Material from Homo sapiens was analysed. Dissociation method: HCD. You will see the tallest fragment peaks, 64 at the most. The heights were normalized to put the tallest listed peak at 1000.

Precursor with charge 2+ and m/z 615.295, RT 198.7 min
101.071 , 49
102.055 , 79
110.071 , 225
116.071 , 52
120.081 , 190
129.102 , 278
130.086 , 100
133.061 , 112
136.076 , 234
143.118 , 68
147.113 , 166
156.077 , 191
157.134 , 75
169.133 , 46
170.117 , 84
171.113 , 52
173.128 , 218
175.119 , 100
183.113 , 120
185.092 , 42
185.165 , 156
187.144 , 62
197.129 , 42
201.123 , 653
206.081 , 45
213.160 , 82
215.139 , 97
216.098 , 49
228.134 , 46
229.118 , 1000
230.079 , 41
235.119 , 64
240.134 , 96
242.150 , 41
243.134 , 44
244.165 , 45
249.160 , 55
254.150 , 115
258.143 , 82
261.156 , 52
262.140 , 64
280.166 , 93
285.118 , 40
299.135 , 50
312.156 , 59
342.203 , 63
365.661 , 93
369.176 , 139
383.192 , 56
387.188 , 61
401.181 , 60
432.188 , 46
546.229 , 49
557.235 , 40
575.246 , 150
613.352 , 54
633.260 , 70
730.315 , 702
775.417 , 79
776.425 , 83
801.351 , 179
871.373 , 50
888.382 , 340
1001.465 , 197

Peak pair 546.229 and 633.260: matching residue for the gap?
gap=87.031; residue=serine (S); residue mass=87.032

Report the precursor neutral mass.
Multiplying (m/z − 1.00728) by 2 gives a neutral mass of 1228.575 Da.

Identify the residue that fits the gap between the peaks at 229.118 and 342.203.
The residue mass of leucine or isoleucine (L/I) is 113.084, which matches the gap of 113.085.

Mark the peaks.
156.08 [y1]; 285.12 [y2]; 432.19 [y3]; 546.23 [y4]; 633.26 [y5]; 730.32 [y6]; 365.66 [y6 2+]; 801.35 [y7]; 401.18 [y7 2+]; 888.38 [y8]; 1001.47 [y9]; 229.12 [b2]; 342.20 [b3]; 201.12 [a2]; 185.09 [PS internal]; 215.14 [EI-CO internal]; 243.13 [EI internal]; 299.14 [PSN internal]; 575.25 [PSNFE internal]; 102.06 [E immonium]; 110.07 [H immonium]; 120.08 [F immonium]

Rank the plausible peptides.
VEISAPSNFEH
Match probability: 99%
Competing matches: n/a

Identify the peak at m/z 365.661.
m/z 365.661: y6 2+, the last 6 residues (PSNFEH), charge 2+.